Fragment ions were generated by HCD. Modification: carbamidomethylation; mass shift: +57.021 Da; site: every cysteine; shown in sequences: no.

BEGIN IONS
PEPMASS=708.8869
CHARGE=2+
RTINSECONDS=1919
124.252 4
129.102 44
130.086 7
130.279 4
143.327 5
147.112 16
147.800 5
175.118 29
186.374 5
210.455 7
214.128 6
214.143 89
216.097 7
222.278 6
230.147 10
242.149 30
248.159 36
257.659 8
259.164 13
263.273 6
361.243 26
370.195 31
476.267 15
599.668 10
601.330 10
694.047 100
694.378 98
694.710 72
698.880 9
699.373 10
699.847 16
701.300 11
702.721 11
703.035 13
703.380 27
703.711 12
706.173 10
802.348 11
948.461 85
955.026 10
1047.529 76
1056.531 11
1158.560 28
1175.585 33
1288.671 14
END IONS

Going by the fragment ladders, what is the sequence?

The precursor's neutral mass is 1415.759 Da, given m/z 708.8869 and charge 2+.

Here is the y series, read from the C-terminus and starting from water plus a proton (19.018):
y1 147.112: +128.094 = K
y2 248.159: +101.047 = T
y3 361.243: +113.084 = L/I
y4 476.267: +115.024 = D
y 948.461: +472.194 = a gap (residues unknown)
y 1047.529: +99.068 = V
y 1175.585: +128.056 = Q
y 1288.671: +113.086 = L/I
Last y -> MH+ (whole peptide): 128.10 = K

Putting the steps together: KLQV[gap 472.194]DLTK. This is not a full sequence. Leu and Ile weigh the same, so both are written L.

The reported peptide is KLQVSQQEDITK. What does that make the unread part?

- SQQE: calculated 472.192, observed 472.194
Peptide mass: 1415.762 Da (calculated).

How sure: 0.99
Fragment matches: y1-H2O at 129.102, y1-NH3 at 130.086, y1 at 147.112, y2-H2O at 230.147, y2 at 248.159, y3 at 361.243, y4 at 476.267, y8 at 948.461, y9 at 1047.529, b9 at 1056.531, y10-NH3 at 1158.560, y10 at 1175.585, y11 at 1288.671